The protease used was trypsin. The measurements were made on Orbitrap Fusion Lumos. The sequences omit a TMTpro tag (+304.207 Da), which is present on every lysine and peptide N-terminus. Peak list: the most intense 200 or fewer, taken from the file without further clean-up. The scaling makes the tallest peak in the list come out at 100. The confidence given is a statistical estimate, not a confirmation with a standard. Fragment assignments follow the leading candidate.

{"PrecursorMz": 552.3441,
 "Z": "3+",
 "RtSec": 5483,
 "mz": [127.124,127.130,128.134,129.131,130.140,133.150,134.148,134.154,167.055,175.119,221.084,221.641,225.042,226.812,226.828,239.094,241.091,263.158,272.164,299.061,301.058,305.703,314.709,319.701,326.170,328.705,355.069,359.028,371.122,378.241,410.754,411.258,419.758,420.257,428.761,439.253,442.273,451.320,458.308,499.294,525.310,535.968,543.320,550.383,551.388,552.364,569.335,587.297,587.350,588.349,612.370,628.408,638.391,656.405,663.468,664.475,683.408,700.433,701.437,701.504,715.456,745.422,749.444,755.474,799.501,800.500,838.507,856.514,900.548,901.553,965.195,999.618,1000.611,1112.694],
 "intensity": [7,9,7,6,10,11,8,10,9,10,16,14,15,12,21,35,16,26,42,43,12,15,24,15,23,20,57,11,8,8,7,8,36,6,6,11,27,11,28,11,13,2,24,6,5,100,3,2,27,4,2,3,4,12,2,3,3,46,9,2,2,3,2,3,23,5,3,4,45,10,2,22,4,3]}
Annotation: 175.12 [y1 +R] | 458.31 [y4 +GLL] | 587.35 [y5 +E] | 700.43 [y6 +L] | 799.50 [y7 +V] | 900.55 [y8 +T] | 999.62 [y9 +V] | 1112.69 [y10 +L] | 442.27 [b1 +H] | 221.64 [b1^2] | 543.32 [b2 +T] | 272.16 [b2^2] | 656.41 [b3 +L] | 328.71 [b3^2] | 755.47 [b4 +V] | 378.24 [b4^2] | 856.51 [b5 +T] | 428.76 [b5^2] | 569.34 [y5-H2O] | 683.41 [y6-NH3] | 525.31 [b2-H2O] | 263.16 [b2-H2O^2] | 638.39 [b3-H2O] | 319.70 [b3-H2O^2] | 838.51 [b5-H2O] | 419.76 [b5-H2O^2] | 628.41 [a3] | 127.12 [reporter ion] | 127.13 [reporter ion] | 128.13 [reporter ion] | 129.13 [reporter ion] | 130.14 [reporter ion] | 133.15 [reporter ion] | 134.15 [reporter ion] | 134.15 [reporter ion] | 420.26 [b5-H2O^2 isotope] | 588.35 [y5 isotope] | 701.44 [y6 isotope] | 800.50 [y7 isotope] | 901.55 [y8 isotope]
Proposed peptide: HTLVTVLEGLLR - confident
Elemental formula: C69[13C]7H132N18[15N]2O20
Matched intensity: 53%
Cleavages seen: 9 of 11
Precursor neutral mass: 1654.010 Da